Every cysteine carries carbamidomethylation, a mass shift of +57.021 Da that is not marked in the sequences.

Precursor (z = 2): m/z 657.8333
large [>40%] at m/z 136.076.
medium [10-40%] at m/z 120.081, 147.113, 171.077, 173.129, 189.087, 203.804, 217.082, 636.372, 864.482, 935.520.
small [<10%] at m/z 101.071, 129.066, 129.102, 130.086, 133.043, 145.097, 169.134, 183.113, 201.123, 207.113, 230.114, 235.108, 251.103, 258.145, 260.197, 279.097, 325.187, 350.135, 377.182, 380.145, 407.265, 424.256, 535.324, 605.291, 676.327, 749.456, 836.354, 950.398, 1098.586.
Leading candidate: TDYADITQFLK
Confidence: 99%
Lower-ranked matches: none in contention
Theoretical neutral mass: 1313.6503 Da
Precursor error: +1.3 ppm
Matched intensity: 72%
Neutral mass: 1313.652 Da
Fragment annotation:
136.076 immonium Y
217.082 b2
189.087 a2
935.520 y8
120.081 immonium F
864.482 y7
636.372 y5
147.113 y1
129.102 y1-18
207.113 YA-28 internal
350.135 DYA internal
407.265 y3
101.071 immonium Q
235.108 YA internal
1098.586 y9
380.145 b3
749.456 y6
230.114 TQ internal
130.086 y1-17
260.197 y2
279.097 DY internal
251.103 DY-28 internal
535.324 y4
377.182 TQF internal
Apparently also in the isolation window: ISLGLPVGAVINCADNTGAK, 3+, precursor 657.35. Ions: b2 201.123, y6 605.291, y7 676.327, y8 836.354, y9 950.398

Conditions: For digestion, trypsin was used. Instrument: Q Exactive.